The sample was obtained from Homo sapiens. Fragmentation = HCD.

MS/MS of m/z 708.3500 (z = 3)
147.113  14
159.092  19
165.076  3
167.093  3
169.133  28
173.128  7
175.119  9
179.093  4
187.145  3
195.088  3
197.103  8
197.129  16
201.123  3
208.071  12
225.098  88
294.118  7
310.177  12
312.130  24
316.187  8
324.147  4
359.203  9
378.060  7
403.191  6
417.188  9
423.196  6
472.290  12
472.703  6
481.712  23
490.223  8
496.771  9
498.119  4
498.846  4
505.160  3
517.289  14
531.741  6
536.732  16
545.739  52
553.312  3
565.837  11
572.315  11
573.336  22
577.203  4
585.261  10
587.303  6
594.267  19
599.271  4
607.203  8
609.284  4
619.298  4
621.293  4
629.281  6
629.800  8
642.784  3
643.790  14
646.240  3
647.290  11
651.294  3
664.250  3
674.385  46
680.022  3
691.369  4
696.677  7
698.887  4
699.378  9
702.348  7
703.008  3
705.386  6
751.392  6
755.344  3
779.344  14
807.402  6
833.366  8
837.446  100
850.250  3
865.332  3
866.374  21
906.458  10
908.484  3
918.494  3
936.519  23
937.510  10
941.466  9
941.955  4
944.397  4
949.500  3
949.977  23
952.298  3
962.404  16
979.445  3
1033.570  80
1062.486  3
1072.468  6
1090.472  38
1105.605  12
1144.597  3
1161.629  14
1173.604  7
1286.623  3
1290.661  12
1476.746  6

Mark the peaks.
y3 +SRP 359.203
y4 +L 472.290
y5 +T 573.336
y6 +T 674.385
y7 +Y 837.446
y8 +V 936.519
y9 +P 1033.570
y9++ 517.289
y10 +Q 1161.629
y11 +E 1290.661
y12 +W 1476.746
y13++ +H 807.402
y15++ +PT 906.458
y16++ +S 949.977
b2 +SH 225.098
b3 +S 312.130
b6 +PTH 647.290
b6++ 324.147
b7 +W 833.366
b7++ 417.188
b8 +E 962.404
b8++ 481.712
b9 +Q 1090.472
b9++ 545.739
b10++ +P 594.267
b11++ +V 643.790
y8-H2O 918.494
y10-NH3 1144.597
y10-H2O++ 572.315
y16-NH3++ 941.466
b3-H2O 294.118
b6-H2O 629.281
b8-H2O 944.397
b8-H2O++ 472.703
b9-H2O 1072.468
b9-H2O++ 536.732
b10-H2O++ 585.261
a2 197.103
a6 619.298
parent-H2O+++ 702.348
int PV-CO 169.133
int LS-CO 173.128
int PV 197.129
int LS 201.123
int TTL 316.187
int HSPT 423.196
int PTHWE 651.294
int PTHWEQ 779.344
immonium W 159.092

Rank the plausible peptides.
1) SHSPTHWEQPVYTTLSRP, probability 0.99

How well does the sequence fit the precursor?
Computed m/z 708.3483, giving +2.3 ppm error.

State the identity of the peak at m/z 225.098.
Identity of m/z 225.098: b2 - the first 2 residues (SH), charge 1+.